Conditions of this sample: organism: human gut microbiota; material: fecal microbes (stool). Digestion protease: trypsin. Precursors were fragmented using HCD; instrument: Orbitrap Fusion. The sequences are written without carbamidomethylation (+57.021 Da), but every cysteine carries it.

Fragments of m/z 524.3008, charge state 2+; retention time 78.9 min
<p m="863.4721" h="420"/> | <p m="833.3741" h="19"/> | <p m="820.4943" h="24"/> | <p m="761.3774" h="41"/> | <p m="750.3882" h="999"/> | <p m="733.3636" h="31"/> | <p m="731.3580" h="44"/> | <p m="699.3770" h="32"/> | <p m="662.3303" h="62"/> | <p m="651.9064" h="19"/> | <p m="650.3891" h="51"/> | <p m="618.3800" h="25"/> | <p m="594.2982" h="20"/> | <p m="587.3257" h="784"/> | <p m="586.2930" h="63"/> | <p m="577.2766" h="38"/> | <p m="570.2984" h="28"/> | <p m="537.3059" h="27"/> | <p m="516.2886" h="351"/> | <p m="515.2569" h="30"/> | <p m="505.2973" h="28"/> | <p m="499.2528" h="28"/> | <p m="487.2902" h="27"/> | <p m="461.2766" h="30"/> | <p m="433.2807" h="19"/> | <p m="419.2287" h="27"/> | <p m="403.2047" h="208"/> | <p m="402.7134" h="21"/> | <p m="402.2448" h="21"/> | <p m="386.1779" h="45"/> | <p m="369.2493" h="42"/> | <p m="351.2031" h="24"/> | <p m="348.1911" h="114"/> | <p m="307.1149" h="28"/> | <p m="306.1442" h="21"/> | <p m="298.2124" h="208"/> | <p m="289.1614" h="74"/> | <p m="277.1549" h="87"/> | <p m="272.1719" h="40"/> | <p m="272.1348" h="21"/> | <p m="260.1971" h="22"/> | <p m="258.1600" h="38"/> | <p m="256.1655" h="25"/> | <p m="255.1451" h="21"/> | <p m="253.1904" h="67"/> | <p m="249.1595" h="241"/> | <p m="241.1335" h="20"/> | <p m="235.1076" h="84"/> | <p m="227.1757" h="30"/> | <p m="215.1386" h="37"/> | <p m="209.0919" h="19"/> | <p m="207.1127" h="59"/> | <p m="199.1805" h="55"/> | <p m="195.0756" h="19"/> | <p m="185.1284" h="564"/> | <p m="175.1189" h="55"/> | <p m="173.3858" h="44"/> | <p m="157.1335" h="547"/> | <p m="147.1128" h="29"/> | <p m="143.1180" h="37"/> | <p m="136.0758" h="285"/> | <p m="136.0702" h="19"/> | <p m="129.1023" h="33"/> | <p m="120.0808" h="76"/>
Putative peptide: ALLYAINGGR, very high, 99%
Modifications: none; Monoisotopic mass: 1046.5873 Da; Precursor mass error: -0.2 ppm; Explained intensity: 80%; Bond coverage: 7 of 9; Observed mass: 1046.587 Da; Residues the ladder does not order: A1-L2
Identified fragments:
<p m="863.4721" h="420"/> = y8 | <p m="833.3741" h="19"/> = n/a | <p m="820.4943" h="24"/> = n/a | <p m="761.3774" h="41"/> = n/a | <p m="750.3882" h="999"/> = y7 | <p m="733.3636" h="31"/> = y7-17 | <p m="731.3580" h="44"/> = n/a | <p m="699.3770" h="32"/> = n/a | <p m="662.3303" h="62"/> = n/a | <p m="651.9064" h="19"/> = n/a | <p m="650.3891" h="51"/> = n/a | <p m="618.3800" h="25"/> = n/a | <p m="594.2982" h="20"/> = n/a | <p m="587.3257" h="784"/> = y6 | <p m="586.2930" h="63"/> = n/a | <p m="577.2766" h="38"/> = n/a | <p m="570.2984" h="28"/> = y6-17 | <p m="537.3059" h="27"/> = n/a | <p m="516.2886" h="351"/> = y5 | <p m="515.2569" h="30"/> = n/a | <p m="505.2973" h="28"/> = n/a | <p m="499.2528" h="28"/> = n/a | <p m="487.2902" h="27"/> = n/a | <p m="461.2766" h="30"/> = b4 | <p m="433.2807" h="19"/> = a4 | <p m="419.2287" h="27"/> = n/a | <p m="403.2047" h="208"/> = y4 | <p m="402.7134" h="21"/> = n/a | <p m="402.2448" h="21"/> = n/a | <p m="386.1779" h="45"/> = y4-17 | <p m="369.2493" h="42"/> = n/a | <p m="351.2031" h="24"/> = n/a | <p m="348.1911" h="114"/> = int LYA | <p m="307.1149" h="28"/> = n/a | <p m="306.1442" h="21"/> = n/a | <p m="298.2124" h="208"/> = b3 | <p m="289.1614" h="74"/> = y3 | <p m="277.1549" h="87"/> = int LY | <p m="272.1719" h="40"/> = n/a | <p m="272.1348" h="21"/> = y3-17 | <p m="260.1971" h="22"/> = n/a | <p m="258.1600" h="38"/> = n/a | <p m="256.1655" h="25"/> = n/a | <p m="255.1451" h="21"/> = n/a | <p m="253.1904" h="67"/> = n/a | <p m="249.1595" h="241"/> = int LY-28 | <p m="241.1335" h="20"/> = n/a | <p m="235.1076" h="84"/> = int YA | <p m="227.1757" h="30"/> = int LL | <p m="215.1386" h="37"/> = n/a | <p m="209.0919" h="19"/> = n/a | <p m="207.1127" h="59"/> = int YA-28 | <p m="199.1805" h="55"/> = int LL-28 | <p m="195.0756" h="19"/> = n/a | <p m="185.1284" h="564"/> = b2 | <p m="175.1189" h="55"/> = y1 | <p m="173.3858" h="44"/> = n/a | <p m="157.1335" h="547"/> = a2 | <p m="147.1128" h="29"/> = n/a | <p m="143.1180" h="37"/> = n/a | <p m="136.0758" h="285"/> = imm. Y | <p m="136.0702" h="19"/> = n/a | <p m="129.1023" h="33"/> = n/a | <p m="120.0808" h="76"/> = n/a